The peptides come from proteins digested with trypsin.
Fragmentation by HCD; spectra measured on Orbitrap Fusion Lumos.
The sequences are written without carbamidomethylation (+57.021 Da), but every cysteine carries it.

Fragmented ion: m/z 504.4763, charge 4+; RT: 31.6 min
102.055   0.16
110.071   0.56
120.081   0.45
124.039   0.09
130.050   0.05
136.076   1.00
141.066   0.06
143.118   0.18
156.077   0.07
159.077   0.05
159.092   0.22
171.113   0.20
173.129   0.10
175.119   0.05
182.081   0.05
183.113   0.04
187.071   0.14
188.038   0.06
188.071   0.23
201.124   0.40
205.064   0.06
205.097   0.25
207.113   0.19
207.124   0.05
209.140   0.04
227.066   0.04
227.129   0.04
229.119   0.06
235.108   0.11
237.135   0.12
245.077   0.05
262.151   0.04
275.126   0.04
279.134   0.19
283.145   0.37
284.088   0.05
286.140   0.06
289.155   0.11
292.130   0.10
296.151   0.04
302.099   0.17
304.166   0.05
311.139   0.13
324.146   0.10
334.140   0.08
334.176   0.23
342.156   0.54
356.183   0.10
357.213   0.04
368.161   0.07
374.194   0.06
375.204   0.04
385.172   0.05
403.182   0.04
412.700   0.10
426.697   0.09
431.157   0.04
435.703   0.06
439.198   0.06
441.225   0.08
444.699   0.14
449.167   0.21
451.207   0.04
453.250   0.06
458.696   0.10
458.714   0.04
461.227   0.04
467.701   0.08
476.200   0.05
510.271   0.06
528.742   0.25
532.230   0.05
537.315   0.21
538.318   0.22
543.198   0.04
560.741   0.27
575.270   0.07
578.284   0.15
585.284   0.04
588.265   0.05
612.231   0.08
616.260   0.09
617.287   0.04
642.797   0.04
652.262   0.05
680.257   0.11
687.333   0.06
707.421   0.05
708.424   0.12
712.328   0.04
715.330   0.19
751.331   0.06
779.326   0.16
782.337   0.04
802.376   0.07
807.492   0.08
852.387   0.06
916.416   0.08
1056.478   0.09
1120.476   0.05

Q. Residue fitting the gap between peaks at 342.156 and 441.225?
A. The separation is 99.069, consistent with valine (V) at residue mass 99.068.

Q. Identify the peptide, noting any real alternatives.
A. VAYFGEDIGM[+15.9949]NSHHVHW
Certainty: high, 99%

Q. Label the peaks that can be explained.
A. E immonium 102.055; H immonium 110.071; F immonium 120.081; Y immonium 136.076; a2 143.118; internal-GE-CO 159.077; W immonium 159.092; b2 171.113; internal-GE 187.071; internal-DI-CO 201.124; internal-GM[+15.9949] 205.064; y1 205.097; internal-AY-CO 207.113; internal-HV-CO 209.140; internal-ED-H2O 227.066; internal-DI 229.119; internal-AY 235.108; internal-HV 237.135; internal-ED 245.077; internal-HH 275.126; internal-YF-CO 283.145; internal-GED-H2O 284.088; internal-DIG 286.140; internal-GED 302.099; internal-YF 311.139; y2-H2O 324.146; internal-FGE 334.140; b3 334.176; y2 342.156; internal-YFG 368.161; internal-HHV 374.194; internal-AYFG 439.198; y3 441.225; internal-FGED 449.167; y7²⁺ 458.714; internal-SHHV 461.227; internal-NSHH 476.200; y9-CH4SO²⁺ 528.742; y8²⁺ 532.230; y9²⁺ 560.741; y4 578.284; y10-CH4SO²⁺ 585.284; y10²⁺ 617.287; b14-NH3²⁺ 779.326; b7 782.337; y6 802.376; y7 916.416; y9-CH4SO 1056.478; y9 1120.476

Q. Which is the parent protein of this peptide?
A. Tyrosinase copper-binding domain-containing protein (O3P69_004988, A0AAW0UDF1), residues 197 to 213; the same sequence is also encoded elsewhere (other genes: 2).

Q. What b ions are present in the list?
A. b2, b3 and b7.

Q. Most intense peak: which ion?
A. For m/z 136.076, the assignment is Y immonium: the immonium ion of tyrosine.